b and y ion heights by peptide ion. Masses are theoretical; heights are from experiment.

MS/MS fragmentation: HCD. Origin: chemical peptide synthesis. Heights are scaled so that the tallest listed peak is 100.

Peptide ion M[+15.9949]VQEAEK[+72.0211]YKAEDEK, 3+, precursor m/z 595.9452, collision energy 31
147.11 82 y1
247.11 44 b2
276.16 100 y2
360.18 7 y6(2+)
375.17 24 b3
391.18 23 y3
504.21 6 b4
520.22 11 y4
534.24 4 b8(2+)
541.77 6 y8(2+)
591.26 32 y5
598.29 4 b9(2+)
606.29 13 y9(2+)
641.81 33 y10(2+)
698.33 9 b11(2+)
704.29 2 b6
706.33 42 y11(2+)
719.36 29 y6
755.84 2 b12(2+)
770.36 38 y12(2+)
819.90 10 y13(2+)
882.42 27 y7
1067.47 1 b8
1082.54 10 y8
1211.58 3 y9
1282.62 19 y10

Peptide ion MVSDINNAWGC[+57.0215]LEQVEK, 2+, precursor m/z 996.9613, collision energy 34
147.11 21 y1
231.12 66 b2
276.16 25 y2
318.15 12 b3
375.22 29 y3
433.18 54 b4
503.28 30 y4
546.26 7 b5
632.33 29 y5
660.30 5 b6
745.41 22 y6
845.38 15 b8
905.44 18 y7
962.46 100 y8
1031.46 3 b9
1148.54 80 y9
1219.58 35 y10
1333.62 22 y11
1447.66 29 y12
1560.75 4 y13
1762.81 4 y15

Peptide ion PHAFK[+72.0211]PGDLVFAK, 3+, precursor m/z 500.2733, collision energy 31
118.06 2 b2(2+)
147.11 76 y1
218.15 21 y2
232.65 1 y4(2+)
235.12 100 b2
289.19 3 y5(2+)
306.16 40 b3
327.17 17 b5(2+)
346.70 1 y6(2+)
365.22 49 y3
375.70 5 b6(2+)
404.21 4 b7(2+)
423.74 52 y8(2+)
453.22 46 b4
461.72 2 b8(2+)
464.29 39 y4
518.27 2 b9(2+)
523.80 4 y9(2+)
577.37 18 y5
653.34 52 b5
692.40 28 y6
701.38 13 y12(2+)
749.42 32 y7
807.41 1 b7
846.47 96 y8
922.44 8 b8
1035.53 2 b9
1134.59 1 b10
1193.66 1 y10

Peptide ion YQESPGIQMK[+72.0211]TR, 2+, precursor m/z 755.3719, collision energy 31
175.12 10 y1
276.17 10 y2
292.13 73 b2
421.17 20 b3
424.74 1 y6(2+)
476.28 7 y3
501.77 26 y8(2+)
508.20 6 b4
545.29 5 y9(2+)
607.32 14 y4
617.79 1 b10(2+)
735.38 25 y5
775.36 2 b7
848.47 3 y6
905.49 14 y7
1002.54 100 y8
1034.46 1 b9
1089.57 40 y9
1218.61 58 y10
1346.67 2 y11

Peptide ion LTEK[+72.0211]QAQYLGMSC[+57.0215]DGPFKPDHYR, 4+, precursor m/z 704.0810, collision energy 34
175.12 21 y1
215.14 9 b2
336.68 8 b5(2+)
338.18 8 y2
344.16 2 y5(2+)
344.18 1 b3
372.20 13 b6(2+)
408.21 3 y6(2+)
436.23 4 b7(2+)
475.24 61 y3
517.76 4 b8(2+)
530.27 7 y8(2+)
544.30 12 b4
558.78 39 y9(2+)
590.27 3 y4
616.30 6 y10(2+)
672.36 29 b5
687.32 100 y5
743.39 19 b6
780.36 2 b20(3+)
815.42 15 y6
833.86 19 y14(2+)
871.45 38 b7
962.48 4 y7
1034.52 20 b8
1059.54 18 y8
1116.56 38 y9
1204.62 2 b10
1231.59 11 y10
1300.09 2 y21(2+)

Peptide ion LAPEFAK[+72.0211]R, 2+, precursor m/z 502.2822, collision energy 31
175.12 18 y1
185.13 13 b2
282.18 1 b3
297.17 1 y4(2+)
361.70 1 y5(2+)
375.24 5 y2
410.22 100 y6(2+)
411.22 6 b4
445.74 2 y7(2+)
446.27 11 y3
593.34 52 y4
629.33 1 b6
722.38 34 y5
819.44 33 y6
890.47 4 y7

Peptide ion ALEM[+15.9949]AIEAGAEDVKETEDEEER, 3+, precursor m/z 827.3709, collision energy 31
175.12 100 y1
185.13 74 b2
304.16 36 y2
314.17 58 b3
433.20 21 y3
461.21 31 b4
532.24 40 b5
562.25 35 y4
582.75 17 y9(2+)
632.29 12 y10(2+)
645.33 5 b6
677.27 20 y5
754.32 7 y12(2+)
774.37 3 b7
787.37 9 b15(2+)
789.84 4 y13(2+)
806.32 6 y6
818.35 58 y14(2+)
853.87 59 y15(2+)
907.36 25 y7
918.39 91 y16(2+)
973.47 8 b10
974.93 51 y17(2+)
1010.45 87 y18(2+)
1024.45 2 b19(2+)
1036.41 34 y8
1083.97 3 y19(2+)
1102.51 1 b11
1164.50 21 y9
1263.57 3 y10
1378.60 7 y11
1507.64 9 y12
1578.68 2 y13
1635.70 20 y14
1706.74 8 y15

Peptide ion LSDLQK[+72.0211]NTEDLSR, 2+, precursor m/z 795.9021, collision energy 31
175.12 88 y1
201.12 51 b2
262.15 28 y2
316.15 100 b3
375.24 46 y3
429.23 16 b4
490.26 31 y4
557.29 25 b5
619.30 29 y5
638.33 3 y10(2+)
665.33 1 b11(2+)
720.35 37 y6
757.41 8 b6
834.40 92 y7
871.45 2 b7
972.50 2 b8
1034.51 98 y8
1162.57 56 y9
1275.65 2 y10
1329.65 4 b11
1390.68 7 y11
1416.69 2 b12
1477.71 2 y12

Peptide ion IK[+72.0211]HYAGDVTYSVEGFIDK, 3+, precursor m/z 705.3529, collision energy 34
147.11 20 y1
262.14 46 y2
307.67 1 b4(2+)
314.21 10 b2
343.19 3 b5(2+)
371.70 2 b6(2+)
375.22 27 y3
429.21 54 b7(2+)
451.27 42 b3
478.75 6 b8(2+)
522.29 12 y4
529.26 12 y9(2+)
529.27 12 b9(2+)
579.31 55 y5
579.79 1 y10(2+)
614.33 19 b4
654.32 2 b11(2+)
685.37 22 b5
708.36 67 y6
742.39 12 b6
807.42 47 y7
857.42 81 b7
894.46 100 y8
956.48 44 b8
1057.52 62 y9
1057.53 62 b9
1158.57 19 y10
1220.59 3 b10
1307.63 2 b11

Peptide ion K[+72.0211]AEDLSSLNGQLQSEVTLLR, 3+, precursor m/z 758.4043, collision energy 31
175.12 37 y1
201.11 12 b3(2+)
201.15 3 y3(2+)
272.16 12 b2
288.20 100 y2
401.20 10 b3
401.29 1 y3
502.33 3 y4
516.23 67 b4
601.40 1 y5
608.30 7 b11(2+)
629.31 21 b5
679.38 3 y12(2+)
716.35 9 b6
730.45 7 y6
817.48 6 y7
945.54 3 y8
993.50 2 b18(2+)
1001.53 81 y18(2+)

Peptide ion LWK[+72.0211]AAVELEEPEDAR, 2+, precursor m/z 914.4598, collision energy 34
175.12 24 y1
246.16 76 y2
300.17 19 b2
361.18 10 y3
500.29 49 b3
571.32 12 b4
587.28 65 y5
642.36 11 b5
716.32 37 y6
741.43 5 b6
845.36 29 y7
870.47 4 b7
958.45 53 y8
1087.49 72 y9
1186.56 67 y10
1257.60 83 y11
1328.63 100 y12
1528.75 40 y13

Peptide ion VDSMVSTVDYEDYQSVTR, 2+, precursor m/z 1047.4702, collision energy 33
175.12 89 y1
215.10 25 b2
276.17 24 y2
302.13 92 b3
433.18 33 b4
462.27 19 y4
720.32 17 b7
753.39 73 y6
997.46 28 y8
1160.52 50 y9
1275.55 100 y10
1374.62 54 y11
1562.70 89 y13

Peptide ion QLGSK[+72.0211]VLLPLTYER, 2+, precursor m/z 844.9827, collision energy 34
175.12 21 y1
242.15 13 b2
299.17 6 b3
304.16 2 y2
386.20 7 b4
467.22 4 y3
568.27 3 y4
586.32 3 b5
681.36 3 y5
685.39 2 b6
778.41 100 y6
798.47 1 b7
891.49 44 y7
1004.58 88 y8
1103.65 57 y9
1303.76 15 y10
1390.79 11 y11
1447.82 49 y12
1560.90 1 y13